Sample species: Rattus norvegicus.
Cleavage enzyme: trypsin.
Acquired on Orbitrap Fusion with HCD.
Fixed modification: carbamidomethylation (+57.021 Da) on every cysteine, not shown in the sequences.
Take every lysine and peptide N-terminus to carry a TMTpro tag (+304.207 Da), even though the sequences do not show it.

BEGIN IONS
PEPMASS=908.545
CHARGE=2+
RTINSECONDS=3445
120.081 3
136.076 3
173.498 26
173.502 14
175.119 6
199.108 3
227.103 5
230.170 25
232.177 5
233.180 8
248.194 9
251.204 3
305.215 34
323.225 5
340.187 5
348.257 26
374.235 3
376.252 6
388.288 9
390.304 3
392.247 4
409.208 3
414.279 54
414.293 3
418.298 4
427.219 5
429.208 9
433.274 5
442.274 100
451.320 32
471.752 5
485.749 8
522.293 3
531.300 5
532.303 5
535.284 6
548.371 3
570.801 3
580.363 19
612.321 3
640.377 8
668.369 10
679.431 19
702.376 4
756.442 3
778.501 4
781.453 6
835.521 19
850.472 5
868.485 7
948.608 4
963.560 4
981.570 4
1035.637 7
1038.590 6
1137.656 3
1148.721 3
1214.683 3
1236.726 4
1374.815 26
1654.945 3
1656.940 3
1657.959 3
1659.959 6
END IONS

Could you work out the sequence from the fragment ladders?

For the precursor at m/z 908.545 in charge state 2+, the neutral mass is 1815.075 Da.

y ions read from the C-terminal end; the starting point is water plus a proton (19.018):
y1 451.320: +432.302 = K(+304.21)
y2 580.363: +129.043 = E
y3 679.431: +99.068 = V
y4 778.501: +99.070 = V
y5 835.521: +57.020 = G
y6 948.608: +113.087 = L/I
y7 1035.637: +87.029 = S
y8 1148.721: +113.084 = L/I
y10 1374.815: +226.094 = a gap (could be E + P, in either order)
From the last y ion up to MH+: 441.27 = H with the terminal +304.21

b series, read from the N-terminus, starting from a proton (1.007):
b1 442.274: +441.267 = H with the terminal +304.21
b3 668.369: +226.095 = a gap (could be E + P, in either order)
b4 781.453: +113.084 = L/I
b5 868.485: +87.032 = S
b6 981.570: +113.085 = L/I
b7 1038.590: +57.020 = G
b8 1137.656: +99.066 = V
b9 1236.726: +99.070 = V
Step from the final b ion to the whole peptide (MH+ - H2O): 561.35 = a gap (could be E + K(+304.21), in either order)

The steps fix H[gap 226.095]LSLGVVEK, where a mass stands for residues that they leave open. Mass does not tell L from I, so L stands for either.

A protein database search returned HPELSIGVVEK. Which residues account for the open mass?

The gap of 226.095 is PE, calculated 226.095.
Peptide mass: 1815.075 Da (calculated).

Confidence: almost certain
Assigned peaks: 442.274: b1; 414.279: a1; 305.215: tag ion; 451.320: y1; 1374.815: y10; 580.363: y2; 835.521: y5; 679.431: y3; 668.369: b3; 640.377: a3; 1035.637: y7; 868.485: b5; 1038.590: b7; 781.453: b4; 227.103: int(PE); 427.219: int(PELS); 340.187: int(PEL); 850.472: b5-H2O; 963.560: b6-H2O; 1236.726: b9; 981.570: b6; 778.501: y4; 948.608: y6; 1148.721: y8; 1137.656: b8; 199.108: int(PE-CO)